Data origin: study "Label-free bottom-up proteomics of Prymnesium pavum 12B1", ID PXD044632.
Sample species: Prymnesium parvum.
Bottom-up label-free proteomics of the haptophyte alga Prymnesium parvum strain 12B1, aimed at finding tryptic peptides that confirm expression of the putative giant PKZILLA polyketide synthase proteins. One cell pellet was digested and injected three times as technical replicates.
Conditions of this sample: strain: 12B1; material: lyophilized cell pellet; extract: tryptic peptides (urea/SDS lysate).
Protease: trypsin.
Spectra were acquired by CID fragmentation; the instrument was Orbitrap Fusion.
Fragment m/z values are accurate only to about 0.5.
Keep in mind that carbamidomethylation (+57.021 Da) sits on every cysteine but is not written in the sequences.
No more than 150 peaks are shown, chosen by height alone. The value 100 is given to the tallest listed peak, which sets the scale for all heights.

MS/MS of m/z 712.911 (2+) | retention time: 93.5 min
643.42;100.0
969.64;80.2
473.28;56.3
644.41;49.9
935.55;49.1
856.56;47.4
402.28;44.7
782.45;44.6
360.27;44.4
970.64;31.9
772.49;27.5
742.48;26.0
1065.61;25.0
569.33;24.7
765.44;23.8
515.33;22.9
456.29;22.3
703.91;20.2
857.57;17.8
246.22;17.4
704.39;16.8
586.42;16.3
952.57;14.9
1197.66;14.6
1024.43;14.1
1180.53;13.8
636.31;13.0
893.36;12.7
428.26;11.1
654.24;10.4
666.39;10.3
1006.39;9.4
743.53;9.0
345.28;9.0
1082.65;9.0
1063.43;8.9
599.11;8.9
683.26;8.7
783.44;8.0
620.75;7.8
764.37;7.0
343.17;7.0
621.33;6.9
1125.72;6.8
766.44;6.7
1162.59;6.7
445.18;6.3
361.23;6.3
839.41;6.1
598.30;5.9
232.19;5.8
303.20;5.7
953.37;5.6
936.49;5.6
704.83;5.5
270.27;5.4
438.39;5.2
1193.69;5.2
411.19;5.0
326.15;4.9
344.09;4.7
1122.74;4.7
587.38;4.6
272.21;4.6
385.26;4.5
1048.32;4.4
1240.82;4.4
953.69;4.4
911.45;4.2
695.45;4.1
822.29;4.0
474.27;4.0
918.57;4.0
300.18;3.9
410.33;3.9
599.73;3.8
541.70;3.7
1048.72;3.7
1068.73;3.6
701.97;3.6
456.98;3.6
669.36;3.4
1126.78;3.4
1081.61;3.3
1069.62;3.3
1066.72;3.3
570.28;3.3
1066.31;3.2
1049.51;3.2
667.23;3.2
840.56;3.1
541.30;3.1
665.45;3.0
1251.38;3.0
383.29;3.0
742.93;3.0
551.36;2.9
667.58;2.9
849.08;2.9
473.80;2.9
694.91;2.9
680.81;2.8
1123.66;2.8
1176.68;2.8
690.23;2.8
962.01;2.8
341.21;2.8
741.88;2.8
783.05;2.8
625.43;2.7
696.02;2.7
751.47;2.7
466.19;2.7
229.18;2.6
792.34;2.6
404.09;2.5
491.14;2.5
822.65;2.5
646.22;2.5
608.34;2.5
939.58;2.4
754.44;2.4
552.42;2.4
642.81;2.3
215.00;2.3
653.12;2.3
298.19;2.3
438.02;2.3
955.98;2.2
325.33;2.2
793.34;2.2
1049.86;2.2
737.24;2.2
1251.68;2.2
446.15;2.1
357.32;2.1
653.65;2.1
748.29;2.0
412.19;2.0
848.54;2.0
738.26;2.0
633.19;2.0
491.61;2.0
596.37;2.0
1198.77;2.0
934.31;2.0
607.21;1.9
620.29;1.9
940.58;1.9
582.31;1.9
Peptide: LADGVLNVGIIGAGR
Estimated confidence: 99%
PTMs: none
Chemical formula: C62H109N19O19
Monoisotopic mass: 1423.8147 Da
Backbone bonds with an ion: 12 of 14
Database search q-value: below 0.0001
Neutral mass: 1423.807 Da
Order taken from the database: L1-A2, G14-R15
Annotated peaks: y2 at 232.19, a3 at 272.21, b3 at 300.18, y3 at 303.20, y4-NH3 at 343.17, y4 at 360.27, y4 M+1 at 361.23, a5 at 428.26, b5 at 456.29, y5 at 473.28, b6-H2O at 551.36, b6 at 569.33, b6 M+1 at 570.28, y6 at 586.42, y6 M+1 at 587.38, y7 at 643.42, y7 M+1 at 644.41, b7-H2O at 665.45, b7-NH3 at 666.39, b7-NH3 M+1 at 667.23, b7 at 683.26, parent-H2O²⁺ at 703.91, y8 at 742.48, b8-NH3 at 765.44, b8-NH3 M+1 at 766.44, b8 at 782.45, y9 at 856.56, y9 M+1 at 857.57, b10-NH3 at 935.55, b10-NH3 M+1 at 936.49, b10 at 952.57, b10 M+1 at 953.37, y10 at 969.64, y10 M+1 at 970.64, b11-NH3 at 1048.72, b11 at 1065.61, y11 at 1068.73, b12 at 1122.74, b12 M+1 at 1123.66, y12 at 1125.72, y12 M+1 at 1126.78, b13-NH3 at 1176.68, b13 at 1193.69, y13 at 1240.82